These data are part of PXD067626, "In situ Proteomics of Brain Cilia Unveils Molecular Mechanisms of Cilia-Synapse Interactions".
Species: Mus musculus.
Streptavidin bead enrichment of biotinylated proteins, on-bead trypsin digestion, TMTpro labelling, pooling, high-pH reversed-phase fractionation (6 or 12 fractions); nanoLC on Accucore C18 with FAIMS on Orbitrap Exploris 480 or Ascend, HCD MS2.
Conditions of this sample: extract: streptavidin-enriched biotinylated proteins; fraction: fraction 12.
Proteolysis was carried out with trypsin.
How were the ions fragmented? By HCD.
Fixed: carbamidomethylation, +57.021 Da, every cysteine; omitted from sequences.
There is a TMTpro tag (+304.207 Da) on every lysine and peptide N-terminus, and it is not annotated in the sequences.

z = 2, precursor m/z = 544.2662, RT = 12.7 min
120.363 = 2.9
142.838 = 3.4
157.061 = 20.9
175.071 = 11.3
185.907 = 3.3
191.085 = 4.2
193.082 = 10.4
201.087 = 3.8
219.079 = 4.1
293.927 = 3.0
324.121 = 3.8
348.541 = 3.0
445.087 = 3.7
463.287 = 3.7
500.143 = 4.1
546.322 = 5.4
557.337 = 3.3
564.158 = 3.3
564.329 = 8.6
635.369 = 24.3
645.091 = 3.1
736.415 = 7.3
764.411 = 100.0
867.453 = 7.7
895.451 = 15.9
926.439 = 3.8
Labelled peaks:
175.071: y2-H2O
191.085: internal MS-CO
193.082: y2
201.087: internal AE
219.079: internal MS
324.121: y3
463.287: b2
546.322: b3-H2O
564.329: b3
635.369: b4
736.415: a5
764.411: b5
867.453: a6
895.451: b6
Proposed sequence: TGTAEMSS
Match confidence: confident, 99%
Modified residues: only the fixed ones
Molecular formula: C37[13C]7H75N9[15N]2O18S
Calculated mass: 1086.5188 Da
Mass error: -0.9 ppm
Intensity explained: 78%
Backbone bonds with an ion: 5 of 7
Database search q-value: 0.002
Species: Mus musculus
Neutral mass: 1086.518 Da
Cleavage: one end was not made by the enzyme
Order not shown by the fragments: T1-G2